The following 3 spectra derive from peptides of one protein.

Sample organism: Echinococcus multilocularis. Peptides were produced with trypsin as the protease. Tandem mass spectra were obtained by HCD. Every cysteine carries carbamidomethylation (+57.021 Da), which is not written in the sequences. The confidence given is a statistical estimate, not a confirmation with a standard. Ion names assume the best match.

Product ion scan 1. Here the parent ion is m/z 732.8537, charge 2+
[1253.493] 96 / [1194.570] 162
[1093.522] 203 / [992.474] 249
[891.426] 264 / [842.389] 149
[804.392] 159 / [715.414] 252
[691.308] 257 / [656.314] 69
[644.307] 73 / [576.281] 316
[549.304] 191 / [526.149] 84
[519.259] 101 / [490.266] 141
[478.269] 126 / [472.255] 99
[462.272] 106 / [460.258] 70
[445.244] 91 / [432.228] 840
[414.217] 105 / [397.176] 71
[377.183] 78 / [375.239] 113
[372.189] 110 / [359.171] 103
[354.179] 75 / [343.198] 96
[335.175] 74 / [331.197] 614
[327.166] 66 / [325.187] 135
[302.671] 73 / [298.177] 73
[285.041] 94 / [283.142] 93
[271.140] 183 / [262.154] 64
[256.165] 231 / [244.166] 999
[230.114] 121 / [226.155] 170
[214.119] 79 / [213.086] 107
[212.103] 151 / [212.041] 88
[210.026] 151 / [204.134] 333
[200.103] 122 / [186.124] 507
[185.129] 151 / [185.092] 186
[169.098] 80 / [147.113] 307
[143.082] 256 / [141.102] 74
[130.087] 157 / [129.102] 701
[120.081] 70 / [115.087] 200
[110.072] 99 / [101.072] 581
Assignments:
- y4, 432.23
- y1-H2O, 129.10
- imm. Q, 101.07
- y2-H2O, 186.12
- y2, 204.13
- y6, 576.28
- y1, 147.11
- y9, 891.43
- y7, 691.31
- b2, 143.08
- y10, 992.47
- y11, 1093.52
- a2, 115.09
- b3, 271.14
- y12, 1194.57
- y8, 804.39
- y1-NH3, 130.09
- b4, 372.19
- y4-H2O, 414.22
- y5, 519.26
- b4-H2O, 354.18
- y3, 335.18
Putative peptide: AAQTTTSIDGSPMGK
Conf.: 99%

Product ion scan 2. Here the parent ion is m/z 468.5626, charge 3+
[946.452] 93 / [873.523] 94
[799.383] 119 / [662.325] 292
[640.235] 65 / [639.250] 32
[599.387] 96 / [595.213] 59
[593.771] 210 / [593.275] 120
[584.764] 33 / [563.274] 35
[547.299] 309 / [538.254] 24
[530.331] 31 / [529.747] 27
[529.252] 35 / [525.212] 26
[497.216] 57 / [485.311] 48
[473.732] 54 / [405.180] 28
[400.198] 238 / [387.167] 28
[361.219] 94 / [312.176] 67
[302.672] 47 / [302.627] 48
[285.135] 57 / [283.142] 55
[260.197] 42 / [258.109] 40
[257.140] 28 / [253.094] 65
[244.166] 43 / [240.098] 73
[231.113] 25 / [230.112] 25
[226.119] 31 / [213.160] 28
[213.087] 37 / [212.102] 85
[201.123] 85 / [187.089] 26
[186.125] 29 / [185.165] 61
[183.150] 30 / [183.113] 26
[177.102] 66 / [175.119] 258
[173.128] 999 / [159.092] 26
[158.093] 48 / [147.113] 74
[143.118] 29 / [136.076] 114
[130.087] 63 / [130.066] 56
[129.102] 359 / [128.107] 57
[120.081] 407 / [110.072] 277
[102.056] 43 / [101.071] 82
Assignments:
- a2, 173.13
- imm. F, 120.08
- y4, 547.30
- y5, 662.33
- imm. H, 110.07
- y1, 175.12
- y6 2+, 400.20
- y9-NH3 2+, 593.77
- y9-H2O 2+, 593.28
- y6, 799.38
- y3, 361.22
- y7, 946.45
- b2, 201.12
- imm. Q, 101.07
- internal QE-H2O, 240.10
- internal HD, 253.09
- internal FH, 285.14
- y7 2+, 473.73
- y1-NH3, 158.09
- imm. E, 102.06
- internal QE, 258.11
- y8-H2O 2+, 529.25
- internal QEF-H2O, 387.17
- internal QEF, 405.18
- internal FH-CO, 257.14
- imm. W, 159.09
- b2-H2O, 183.11
- internal QE-CO, 230.11
- y8 2+, 538.25
Putative peptide: SLQEFHDWSVR
Conf.: 99%

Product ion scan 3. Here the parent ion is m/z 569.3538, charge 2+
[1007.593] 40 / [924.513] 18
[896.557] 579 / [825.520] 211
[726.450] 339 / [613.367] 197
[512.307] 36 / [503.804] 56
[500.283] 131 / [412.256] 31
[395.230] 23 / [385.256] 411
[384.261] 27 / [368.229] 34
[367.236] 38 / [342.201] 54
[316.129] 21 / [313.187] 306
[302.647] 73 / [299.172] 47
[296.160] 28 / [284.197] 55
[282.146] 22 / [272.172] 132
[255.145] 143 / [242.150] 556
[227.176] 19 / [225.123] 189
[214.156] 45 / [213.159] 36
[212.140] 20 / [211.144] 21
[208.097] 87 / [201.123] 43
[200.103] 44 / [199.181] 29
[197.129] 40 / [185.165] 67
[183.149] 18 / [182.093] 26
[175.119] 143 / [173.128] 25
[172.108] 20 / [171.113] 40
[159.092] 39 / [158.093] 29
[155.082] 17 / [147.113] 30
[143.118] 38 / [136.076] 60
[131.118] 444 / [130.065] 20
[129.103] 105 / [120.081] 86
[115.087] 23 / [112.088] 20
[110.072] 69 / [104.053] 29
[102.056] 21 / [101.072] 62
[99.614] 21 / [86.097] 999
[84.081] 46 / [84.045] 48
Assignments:
- imm. L/I, 86.10
- y8, 896.56
- b2, 242.15
- y3, 385.26
- y6, 726.45
- b3, 313.19
- y7, 825.52
- y5, 613.37
- b2-NH3, 225.12
- y1, 175.12
- y2-NH3, 255.15
- y2, 272.17
- y4, 500.28
- internal VL-CO, 185.17
- imm. Q, 101.07
- y9-H2O 2+, 503.80
- internal AVL, 284.20
- internal LLD, 342.20
- imm. Q-NH3, 84.05
- internal QAV, 299.17
- a2, 214.16
- internal QA, 200.10
- y9-NH3, 1007.59
- internal AV, 171.11
- internal AV-CO, 143.12
- internal VL, 213.16
- y3-NH3, 368.23
- b4, 412.26
- y1-NH3, 158.09
- internal LL-CO, 199.18
- b3-NH3, 296.16
- a4, 384.26
- b4-NH3, 395.23
- internal LP, 211.14
- internal QA-CO, 172.11
- imm. R-NH3, 112.09
- internal LL, 227.18
- internal LP-CO, 183.15
Putative peptide: LQAVLLDLPR
Conf.: 99%

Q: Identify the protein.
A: Pleckstrin homology domain-containing family A member 8 (EmuJ_000294450, A0A068XXC2).

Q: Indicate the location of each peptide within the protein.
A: AAQTTTSIDGSPMGK (179-193), SLQEFHDWSVR (443-453), LQAVLLDLPR (469-478).

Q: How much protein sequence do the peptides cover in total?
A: 36 out of 529 residues (7%).